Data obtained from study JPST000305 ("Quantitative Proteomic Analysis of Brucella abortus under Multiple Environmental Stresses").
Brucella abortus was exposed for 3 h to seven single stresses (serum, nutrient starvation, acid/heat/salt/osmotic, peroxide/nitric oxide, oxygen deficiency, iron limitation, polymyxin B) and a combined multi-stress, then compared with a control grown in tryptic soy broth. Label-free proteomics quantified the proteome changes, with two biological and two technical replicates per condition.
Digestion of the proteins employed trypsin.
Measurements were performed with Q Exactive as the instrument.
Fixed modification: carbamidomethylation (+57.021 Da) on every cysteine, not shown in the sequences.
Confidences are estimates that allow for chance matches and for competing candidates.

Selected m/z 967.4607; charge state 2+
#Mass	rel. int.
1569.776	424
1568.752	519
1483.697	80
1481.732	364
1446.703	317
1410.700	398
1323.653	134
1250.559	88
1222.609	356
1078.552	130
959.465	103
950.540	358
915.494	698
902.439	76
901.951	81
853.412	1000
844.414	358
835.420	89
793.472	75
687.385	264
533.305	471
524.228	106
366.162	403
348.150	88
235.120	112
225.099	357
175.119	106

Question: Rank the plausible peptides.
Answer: {"MPHSASTGSYPVADSLSAR": "confident"}

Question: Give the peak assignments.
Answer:
175.119  y1
533.305  y5
915.494  y9
1078.552  y10
1222.609  y12
1323.653  y13
1410.700  y14
1481.732  y15
1568.752  y16
853.412  y17^2+
901.951  y18^2+
366.162  b3
524.228  b5
844.414  y17-18^2+
348.150  b3-18
225.099  internal HS
235.120  internal PH

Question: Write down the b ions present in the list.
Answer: b3 and b5.

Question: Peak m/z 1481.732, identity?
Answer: The ion at m/z 1481.732 is y15, corresponding to the last 15 residues (ASTGSYPVADSLSAR), charge 1+.

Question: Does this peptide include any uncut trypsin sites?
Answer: The peptide contains none.

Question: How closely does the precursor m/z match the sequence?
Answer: The computed m/z is 967.4573; the error is therefore +3.6 ppm.